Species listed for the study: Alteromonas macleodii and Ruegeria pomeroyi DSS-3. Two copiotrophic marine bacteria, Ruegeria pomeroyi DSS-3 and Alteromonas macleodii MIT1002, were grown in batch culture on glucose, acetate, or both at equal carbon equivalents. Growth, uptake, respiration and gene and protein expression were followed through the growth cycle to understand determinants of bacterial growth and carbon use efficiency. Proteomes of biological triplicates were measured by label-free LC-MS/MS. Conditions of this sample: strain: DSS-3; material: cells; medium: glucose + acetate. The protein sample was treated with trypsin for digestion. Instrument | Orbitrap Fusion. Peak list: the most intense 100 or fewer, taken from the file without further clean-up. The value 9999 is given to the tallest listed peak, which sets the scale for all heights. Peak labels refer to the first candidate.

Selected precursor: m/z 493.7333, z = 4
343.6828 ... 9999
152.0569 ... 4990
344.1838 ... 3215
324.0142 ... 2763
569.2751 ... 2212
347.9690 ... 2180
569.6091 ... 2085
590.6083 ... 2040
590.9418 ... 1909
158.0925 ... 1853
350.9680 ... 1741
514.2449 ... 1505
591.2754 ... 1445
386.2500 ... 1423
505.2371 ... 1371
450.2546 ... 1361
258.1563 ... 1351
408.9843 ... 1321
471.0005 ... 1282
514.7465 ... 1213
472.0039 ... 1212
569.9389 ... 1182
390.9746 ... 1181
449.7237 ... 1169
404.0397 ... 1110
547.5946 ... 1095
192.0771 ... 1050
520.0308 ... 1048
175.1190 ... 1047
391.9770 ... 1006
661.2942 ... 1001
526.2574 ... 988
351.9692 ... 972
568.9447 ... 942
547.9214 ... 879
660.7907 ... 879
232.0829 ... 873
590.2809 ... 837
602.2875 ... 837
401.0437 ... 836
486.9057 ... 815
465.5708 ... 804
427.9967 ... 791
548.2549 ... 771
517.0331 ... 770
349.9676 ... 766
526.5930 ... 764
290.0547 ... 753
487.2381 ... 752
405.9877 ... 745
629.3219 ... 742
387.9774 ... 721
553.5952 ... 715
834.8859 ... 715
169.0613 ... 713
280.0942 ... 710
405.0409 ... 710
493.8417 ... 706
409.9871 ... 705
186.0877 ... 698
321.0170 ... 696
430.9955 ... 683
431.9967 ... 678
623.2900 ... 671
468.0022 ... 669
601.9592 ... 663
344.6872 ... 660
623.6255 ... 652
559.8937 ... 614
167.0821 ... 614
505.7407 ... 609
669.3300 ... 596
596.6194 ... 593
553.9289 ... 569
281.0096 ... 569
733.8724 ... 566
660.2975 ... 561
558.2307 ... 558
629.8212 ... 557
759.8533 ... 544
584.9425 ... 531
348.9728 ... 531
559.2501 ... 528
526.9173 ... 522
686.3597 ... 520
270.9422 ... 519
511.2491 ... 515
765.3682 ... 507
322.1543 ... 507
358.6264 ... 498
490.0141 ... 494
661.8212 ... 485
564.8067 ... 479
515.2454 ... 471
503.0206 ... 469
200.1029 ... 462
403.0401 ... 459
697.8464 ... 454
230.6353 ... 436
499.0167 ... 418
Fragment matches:
158.0925 → a2
386.2500 → y3-CH4SO
450.2546 → y3
486.9057 → y11+++
487.2381 → y11+++ isotope
553.5952 → y13+++
169.0613 → b2-NH3
186.0877 → b2
553.9289 → y13+++ isotope
765.3682 → y12++
Rank 1: NAQEAHEC(+57.02)IRPTDM(+15.99)RK
Probability correct: 90%
PTMs: carbamidomethylation on C8 and oxidation on M14
Molecular formula: C78H130N28O28S2
Monoisotopic mass: 1970.9051 Da
Mass error: -0.5 ppm
Backbone bonds with an ion: 5 of 15